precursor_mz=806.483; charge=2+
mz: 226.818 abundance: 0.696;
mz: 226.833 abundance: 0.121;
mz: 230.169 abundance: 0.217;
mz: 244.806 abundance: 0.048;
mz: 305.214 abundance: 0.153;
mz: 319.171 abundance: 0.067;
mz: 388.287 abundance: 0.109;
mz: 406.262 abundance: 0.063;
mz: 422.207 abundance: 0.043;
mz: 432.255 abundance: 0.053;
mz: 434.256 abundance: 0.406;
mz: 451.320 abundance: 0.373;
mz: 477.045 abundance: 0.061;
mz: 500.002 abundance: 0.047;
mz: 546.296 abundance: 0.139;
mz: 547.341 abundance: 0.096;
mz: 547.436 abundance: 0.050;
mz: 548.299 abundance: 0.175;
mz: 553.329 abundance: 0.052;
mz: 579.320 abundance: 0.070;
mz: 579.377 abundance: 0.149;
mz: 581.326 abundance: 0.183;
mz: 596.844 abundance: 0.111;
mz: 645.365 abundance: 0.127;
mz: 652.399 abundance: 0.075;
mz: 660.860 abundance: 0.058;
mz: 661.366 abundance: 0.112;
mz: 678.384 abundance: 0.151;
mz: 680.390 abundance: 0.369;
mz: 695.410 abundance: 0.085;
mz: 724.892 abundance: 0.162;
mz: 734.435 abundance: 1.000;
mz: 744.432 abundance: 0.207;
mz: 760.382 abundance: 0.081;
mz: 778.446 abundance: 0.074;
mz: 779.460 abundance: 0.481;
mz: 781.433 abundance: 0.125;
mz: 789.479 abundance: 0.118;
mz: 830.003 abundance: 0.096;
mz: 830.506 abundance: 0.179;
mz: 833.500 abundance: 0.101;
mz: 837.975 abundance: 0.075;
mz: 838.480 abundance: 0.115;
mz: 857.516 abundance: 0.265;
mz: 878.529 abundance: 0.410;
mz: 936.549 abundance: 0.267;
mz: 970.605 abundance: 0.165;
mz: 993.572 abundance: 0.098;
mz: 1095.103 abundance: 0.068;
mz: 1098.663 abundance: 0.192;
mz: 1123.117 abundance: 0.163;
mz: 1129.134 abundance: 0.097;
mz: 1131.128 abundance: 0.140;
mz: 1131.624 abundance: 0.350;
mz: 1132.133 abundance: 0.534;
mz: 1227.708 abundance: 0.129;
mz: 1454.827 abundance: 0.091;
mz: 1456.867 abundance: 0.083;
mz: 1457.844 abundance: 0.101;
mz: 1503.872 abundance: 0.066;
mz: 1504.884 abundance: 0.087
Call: [TMTpro]-EFVVVPGEK[TMTpro]
ID confidence: 98%
Bonds covered: 6 of 8; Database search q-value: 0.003
Assigned peaks: y1+ = 451.320, y4+ = 734.435, y5+ = 833.500, b1+ = 434.256, b2+ = 581.326, b3+ = 680.390, b4+ = 779.460, b5+ = 878.529, a1+ = 406.262, a2+ = 553.329, a3+ = 652.399, cleaved tag = 305.214
Probably mixed in: [TMTpro]-ENPDK[TMTpro]EQLLVVNLSGR/3 at m/z 807.13, with y3+ = 319.171, y4+ = 432.255, y5+ = 546.296, b2+ = 548.299, y6+ = 645.365, y7+ = 744.432, b4+ = 760.382, y8+ = 857.516, y9+ = 970.605, y10+ = 1098.663, y11+ = 1227.708

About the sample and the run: enzyme=trypsin. These spectra were measured on Orbitrap Fusion Lumos.